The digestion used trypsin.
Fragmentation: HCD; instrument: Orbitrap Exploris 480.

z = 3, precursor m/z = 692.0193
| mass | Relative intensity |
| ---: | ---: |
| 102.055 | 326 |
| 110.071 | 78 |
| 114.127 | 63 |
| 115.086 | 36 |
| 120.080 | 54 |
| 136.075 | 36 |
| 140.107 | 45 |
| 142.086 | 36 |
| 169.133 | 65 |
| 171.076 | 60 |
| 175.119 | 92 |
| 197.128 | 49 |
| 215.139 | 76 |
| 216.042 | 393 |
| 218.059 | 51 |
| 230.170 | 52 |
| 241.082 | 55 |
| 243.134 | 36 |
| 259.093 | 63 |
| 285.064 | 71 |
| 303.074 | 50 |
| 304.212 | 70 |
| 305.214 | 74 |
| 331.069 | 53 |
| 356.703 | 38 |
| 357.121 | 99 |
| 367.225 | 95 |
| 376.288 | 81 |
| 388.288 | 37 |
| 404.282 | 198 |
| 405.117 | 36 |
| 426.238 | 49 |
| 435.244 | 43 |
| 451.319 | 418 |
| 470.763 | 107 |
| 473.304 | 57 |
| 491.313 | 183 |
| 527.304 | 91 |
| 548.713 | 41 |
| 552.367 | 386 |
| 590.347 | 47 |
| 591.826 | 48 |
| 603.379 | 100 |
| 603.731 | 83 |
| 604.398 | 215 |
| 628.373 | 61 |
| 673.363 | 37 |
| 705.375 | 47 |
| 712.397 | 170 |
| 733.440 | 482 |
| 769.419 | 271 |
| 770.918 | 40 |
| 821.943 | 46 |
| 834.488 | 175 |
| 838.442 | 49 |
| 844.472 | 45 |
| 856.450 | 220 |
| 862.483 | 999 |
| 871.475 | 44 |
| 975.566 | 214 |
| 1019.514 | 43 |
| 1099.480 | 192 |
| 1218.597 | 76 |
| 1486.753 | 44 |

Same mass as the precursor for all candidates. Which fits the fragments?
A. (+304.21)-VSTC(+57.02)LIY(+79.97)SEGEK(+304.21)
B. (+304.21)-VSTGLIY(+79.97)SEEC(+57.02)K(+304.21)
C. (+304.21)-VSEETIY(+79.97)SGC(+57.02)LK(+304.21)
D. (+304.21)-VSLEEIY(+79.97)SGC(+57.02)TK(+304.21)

D - (+304.21)-VSLEEIY(+79.97)SGC(+57.02)TK(+304.21). How many b and y ions match? 3 for A, 3 for B, 3 for C and 14 for D.

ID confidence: secure, 99%
Assigned peaks: 862.48 b5+; 733.44 b4+; 451.32 y1+; 216.04 imm. Y(ph); 552.37 y2+; 102.06 imm. E; 769.42 y4+; 856.45 y5+; 604.40 b3+; 975.57 b6+; 404.28 b1+; 1099.48 y6+; 491.31 b2+; 834.49 a5+; 712.40 y3+; 357.12 internal IY(+79.97); 376.29 a1+; 1218.60 b7+; 215.14 internal LE-CO; 305.21 whole tag; 259.09 internal EE; 473.30 b2-H2O+; 241.08 internal EE-H2O; 331.07 internal Y(+79.97)S; 218.06 internal GC(+57.02); 303.07 internal Y(+79.97)S-CO; 838.44 y5-H2O+; 844.47 b5-H2O+; 356.70 y3++; 136.08 imm. Y; 243.13 internal LE